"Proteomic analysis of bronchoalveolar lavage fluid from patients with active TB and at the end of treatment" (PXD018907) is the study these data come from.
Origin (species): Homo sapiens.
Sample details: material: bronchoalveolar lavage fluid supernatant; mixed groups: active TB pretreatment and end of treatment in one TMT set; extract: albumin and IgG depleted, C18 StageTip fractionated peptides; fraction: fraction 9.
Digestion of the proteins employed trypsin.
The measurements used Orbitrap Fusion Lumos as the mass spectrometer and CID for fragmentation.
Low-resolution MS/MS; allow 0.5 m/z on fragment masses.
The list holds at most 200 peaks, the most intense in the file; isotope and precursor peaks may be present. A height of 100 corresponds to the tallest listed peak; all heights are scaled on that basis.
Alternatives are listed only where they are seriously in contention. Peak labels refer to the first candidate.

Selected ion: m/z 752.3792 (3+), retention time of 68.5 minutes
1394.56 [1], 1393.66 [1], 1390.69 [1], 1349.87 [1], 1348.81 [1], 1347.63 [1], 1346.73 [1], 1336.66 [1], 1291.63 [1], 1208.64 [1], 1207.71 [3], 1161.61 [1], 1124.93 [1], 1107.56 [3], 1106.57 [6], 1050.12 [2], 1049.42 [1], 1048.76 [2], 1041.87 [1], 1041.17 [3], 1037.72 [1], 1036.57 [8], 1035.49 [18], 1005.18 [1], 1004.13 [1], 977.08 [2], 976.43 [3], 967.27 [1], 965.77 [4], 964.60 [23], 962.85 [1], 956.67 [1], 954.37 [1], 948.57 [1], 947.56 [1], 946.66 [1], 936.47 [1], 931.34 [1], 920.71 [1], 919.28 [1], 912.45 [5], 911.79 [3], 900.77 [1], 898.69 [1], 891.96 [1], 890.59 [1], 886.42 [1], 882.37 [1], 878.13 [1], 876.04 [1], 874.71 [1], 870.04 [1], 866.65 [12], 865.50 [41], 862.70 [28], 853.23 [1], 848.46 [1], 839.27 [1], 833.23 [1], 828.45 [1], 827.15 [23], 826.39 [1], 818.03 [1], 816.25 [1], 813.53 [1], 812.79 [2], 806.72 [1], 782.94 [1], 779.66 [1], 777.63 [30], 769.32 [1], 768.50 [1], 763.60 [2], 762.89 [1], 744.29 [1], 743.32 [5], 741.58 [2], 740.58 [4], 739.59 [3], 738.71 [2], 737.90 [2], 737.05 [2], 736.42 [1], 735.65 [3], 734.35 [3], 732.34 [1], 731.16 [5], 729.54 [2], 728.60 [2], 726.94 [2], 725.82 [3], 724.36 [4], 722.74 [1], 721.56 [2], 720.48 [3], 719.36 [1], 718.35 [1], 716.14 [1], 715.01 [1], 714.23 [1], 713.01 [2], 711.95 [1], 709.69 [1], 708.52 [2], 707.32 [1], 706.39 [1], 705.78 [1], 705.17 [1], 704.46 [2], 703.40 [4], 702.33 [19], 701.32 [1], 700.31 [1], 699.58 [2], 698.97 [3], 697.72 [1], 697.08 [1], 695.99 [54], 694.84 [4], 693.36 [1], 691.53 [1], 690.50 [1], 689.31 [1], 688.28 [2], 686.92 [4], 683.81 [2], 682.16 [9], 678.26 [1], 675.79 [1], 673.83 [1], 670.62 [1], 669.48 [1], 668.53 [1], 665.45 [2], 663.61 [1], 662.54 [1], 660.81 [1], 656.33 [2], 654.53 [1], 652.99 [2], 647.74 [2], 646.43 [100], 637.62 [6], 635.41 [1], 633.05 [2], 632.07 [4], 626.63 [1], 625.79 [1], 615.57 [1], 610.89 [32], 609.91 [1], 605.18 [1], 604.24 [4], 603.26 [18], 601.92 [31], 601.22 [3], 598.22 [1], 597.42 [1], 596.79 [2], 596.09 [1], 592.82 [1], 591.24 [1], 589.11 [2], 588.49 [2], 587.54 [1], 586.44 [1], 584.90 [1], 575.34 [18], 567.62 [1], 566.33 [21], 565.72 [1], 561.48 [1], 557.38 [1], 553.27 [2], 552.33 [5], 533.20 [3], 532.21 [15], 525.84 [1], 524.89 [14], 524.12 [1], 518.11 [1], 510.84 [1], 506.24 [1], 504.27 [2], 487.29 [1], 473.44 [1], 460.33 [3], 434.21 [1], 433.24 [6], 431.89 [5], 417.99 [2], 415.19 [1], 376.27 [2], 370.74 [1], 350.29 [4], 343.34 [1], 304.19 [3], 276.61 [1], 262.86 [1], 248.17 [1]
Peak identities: 304.19 is y2 +ER; 532.21 is y4 +VE; 603.26 is y5 +A; 702.33 is y6 +V; 865.50 is y7 +Y; 964.60 is y8 +V; 1035.49 is y9 +A; 1106.57 is y10 +A; 1207.71 is y11 +T; 552.33 is b3 +[+229.1629]-QGH; 350.29 is b4++ +F; 431.89 is b5++ +Y; 460.33 is b6++ +G; 524.89 is b7++ +E; 575.34 is b8++ +T; 610.89 is b9++ +A; 646.43 is b10++ +A; 695.99 is b11++ +V; 777.63 is b12++ +Y; 827.15 is b13++ +V; 862.70 is b14++ +A; 976.43 is b16++ +VE; 1041.17 is b17++ +E; 682.16 is b4-NH3; 566.33 is b8-H2O++; 601.92 is b9-H2O++; 533.20 is y4 isotope; 553.27 is b3 isotope; 703.40 is y6 isotope; 866.65 is y7 isotope; 965.77 is y8 isotope; 1036.57 is y9 isotope; 1107.56 is y10 isotope; 1208.64 is y11 isotope
Matches: {"[+229.1629]-QGHFYGETAAVYVAVEER": "secure"}
PTMs: a TMT 6/10/11-plex tag on the N-terminus
Chemical formula: C99[13C]4H152N25[15N]O31
Calculated monoisotopic mass: 2254.1221 Da
Explained intensity: 71%
Bonds covered: 14 of 17
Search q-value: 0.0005
Source protein: Polymeric immunoglobulin receptor (PIGR, P01833)
Organism: Homo sapiens
Measured neutral mass: 2254.116 Da
Order not fixed by the main ion series: Q1-H3, V15-E16